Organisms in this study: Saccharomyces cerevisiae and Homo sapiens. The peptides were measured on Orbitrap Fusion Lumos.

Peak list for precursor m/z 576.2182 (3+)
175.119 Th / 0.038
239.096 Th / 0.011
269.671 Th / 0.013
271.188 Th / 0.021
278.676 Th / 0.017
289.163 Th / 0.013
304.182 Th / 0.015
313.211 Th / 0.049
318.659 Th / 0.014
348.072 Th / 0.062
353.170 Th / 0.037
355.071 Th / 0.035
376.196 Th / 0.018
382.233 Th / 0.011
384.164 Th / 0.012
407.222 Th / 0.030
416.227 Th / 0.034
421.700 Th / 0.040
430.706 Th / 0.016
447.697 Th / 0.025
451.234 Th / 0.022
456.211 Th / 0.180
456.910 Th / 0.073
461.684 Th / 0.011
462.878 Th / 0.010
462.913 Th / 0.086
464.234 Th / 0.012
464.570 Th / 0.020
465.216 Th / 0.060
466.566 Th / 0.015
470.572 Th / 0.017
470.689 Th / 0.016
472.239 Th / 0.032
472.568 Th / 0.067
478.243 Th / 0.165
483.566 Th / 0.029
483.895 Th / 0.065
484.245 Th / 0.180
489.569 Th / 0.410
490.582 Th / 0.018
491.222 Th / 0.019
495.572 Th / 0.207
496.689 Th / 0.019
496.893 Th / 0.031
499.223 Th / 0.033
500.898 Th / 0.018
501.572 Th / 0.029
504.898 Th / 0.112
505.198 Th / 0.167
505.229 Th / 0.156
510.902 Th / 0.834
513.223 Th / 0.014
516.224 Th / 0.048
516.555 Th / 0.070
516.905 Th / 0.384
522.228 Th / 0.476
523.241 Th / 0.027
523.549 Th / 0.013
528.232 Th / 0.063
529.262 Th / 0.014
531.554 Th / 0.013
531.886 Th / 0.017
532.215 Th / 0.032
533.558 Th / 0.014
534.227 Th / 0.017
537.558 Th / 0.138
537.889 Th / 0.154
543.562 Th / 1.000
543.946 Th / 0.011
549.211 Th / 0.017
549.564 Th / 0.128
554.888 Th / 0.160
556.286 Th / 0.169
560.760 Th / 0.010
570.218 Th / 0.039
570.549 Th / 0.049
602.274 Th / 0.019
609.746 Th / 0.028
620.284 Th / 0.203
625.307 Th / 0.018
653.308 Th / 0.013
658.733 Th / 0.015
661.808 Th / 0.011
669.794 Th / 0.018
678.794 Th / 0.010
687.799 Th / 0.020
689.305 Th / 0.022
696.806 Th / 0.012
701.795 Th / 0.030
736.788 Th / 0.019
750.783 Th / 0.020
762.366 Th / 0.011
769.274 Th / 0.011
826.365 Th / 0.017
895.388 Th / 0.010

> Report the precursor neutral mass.
Multiplying (m/z − 1.00728) by 3 gives a neutral mass of 1725.633 Da.

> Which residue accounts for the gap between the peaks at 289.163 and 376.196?
With a residue mass of 87.032, serine (S) matches the gap of 87.033.

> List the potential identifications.
RRS[Phospho]RS[Phospho]HS[Phospho]PM[Oxidation]SNR
Assignment confidence: 0.99
Lower-ranked matches: none

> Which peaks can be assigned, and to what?
- precursor-H3PO4^3, 543.562
- y5, 620.284
- y5-CH4SO, 556.286
- b7-H3PO4^2, 505.198
- precursor-CH4SO^3, 554.888
- b2, 313.211
- precursor-NH3^3, 570.549
- b6-H3PO4^2, 421.700
- precursor-H2O^3, 570.218
- y1, 175.119
- b5-H3PO4^2, 353.170
- y6-H3PO4, 689.305
- y11-H3PO4^2, 736.788
- y5-H2O, 602.274
- y3, 376.196
- y7-H3PO4, 826.365
- b6^2, 470.689
- y10-H3PO4^2, 658.733
- b4^2, 318.659
- b4-H3PO4^2, 269.671
- y2, 289.163
- b6-H2O^2, 461.684
- b3-H3PO4, 382.233
- y6-H2O, 769.274

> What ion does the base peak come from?
m/z 543.562 = precursor-H3PO4^3; the whole peptide after loss of phosphoric acid.

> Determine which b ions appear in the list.
b2, b4 and b6.

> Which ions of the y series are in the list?
y1, y2, y3 and y5.

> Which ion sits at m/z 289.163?
The ion y2 gives the peak at m/z 289.163; it corresponds to the last 2 residues (NR), charge 1+.